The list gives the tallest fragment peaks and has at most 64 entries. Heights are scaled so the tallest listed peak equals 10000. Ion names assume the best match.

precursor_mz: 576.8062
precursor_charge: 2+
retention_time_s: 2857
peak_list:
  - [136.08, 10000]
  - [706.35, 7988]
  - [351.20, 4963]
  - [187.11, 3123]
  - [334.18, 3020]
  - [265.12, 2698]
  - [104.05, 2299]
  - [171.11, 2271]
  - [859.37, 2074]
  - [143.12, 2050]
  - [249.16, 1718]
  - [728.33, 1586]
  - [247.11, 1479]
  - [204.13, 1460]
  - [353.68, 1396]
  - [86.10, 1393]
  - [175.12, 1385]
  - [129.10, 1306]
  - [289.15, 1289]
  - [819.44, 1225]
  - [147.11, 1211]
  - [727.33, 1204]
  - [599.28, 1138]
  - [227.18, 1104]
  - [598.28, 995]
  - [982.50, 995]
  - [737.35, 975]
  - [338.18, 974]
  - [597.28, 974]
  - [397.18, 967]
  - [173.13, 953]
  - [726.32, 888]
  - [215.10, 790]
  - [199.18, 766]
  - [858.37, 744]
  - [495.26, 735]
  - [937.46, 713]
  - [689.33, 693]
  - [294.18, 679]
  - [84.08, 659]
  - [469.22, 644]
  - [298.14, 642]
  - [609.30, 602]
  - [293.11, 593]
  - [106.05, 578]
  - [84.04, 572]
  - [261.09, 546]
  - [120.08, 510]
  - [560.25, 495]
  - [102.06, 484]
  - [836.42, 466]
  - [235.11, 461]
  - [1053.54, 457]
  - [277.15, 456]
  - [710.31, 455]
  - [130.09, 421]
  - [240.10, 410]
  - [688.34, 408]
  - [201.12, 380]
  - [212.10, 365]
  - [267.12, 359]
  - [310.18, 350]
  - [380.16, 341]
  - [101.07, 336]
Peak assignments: 147.11 = y1 +K, 310.18 = y2 +Y, 495.26 = y4 +GQ, 609.30 = y5 +N, 706.35 = y6 +P, 353.68 = y6^2+, 819.44 = y7 +L, 982.50 = y8 +Y, 1053.54 = y9 +A, 171.11 = b2 +VA, 334.18 = b3 +Y, 129.10 = y1-18, 130.09 = y1-17, 689.33 = y6-17, 143.12 = a2, 212.10 = int PN, 235.11 = int AY, 249.16 = int YL-28, 277.15 = int YL, 397.18 = int PNGQ, 560.25 = int PNGQY, 84.04 = immonium Q-17, 84.08 = immonium K-17, 86.10 = immonium L/I, 101.07 = immonium Q, 136.08 = immonium Y
Shortlist: {"VAYLPNGQYK": "secure"}
Molecular formula: C54H81N13O15 | Calculated monoisotopic mass: 1151.5975 Da | Precursor error: +0.3 ppm | Share of listed intensity explained: 50% | Protein match: Uncharacterized protein (PBR_2663, D8DX40) | Neutral mass: 1151.598 Da

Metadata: The sample under study is from Segatella baroniae B14. Conditions of this sample: strain: B14; material: cells; medium: M2-B. Proteolysis: trypsin. These are HCD spectra acquired on Q Exactive HF.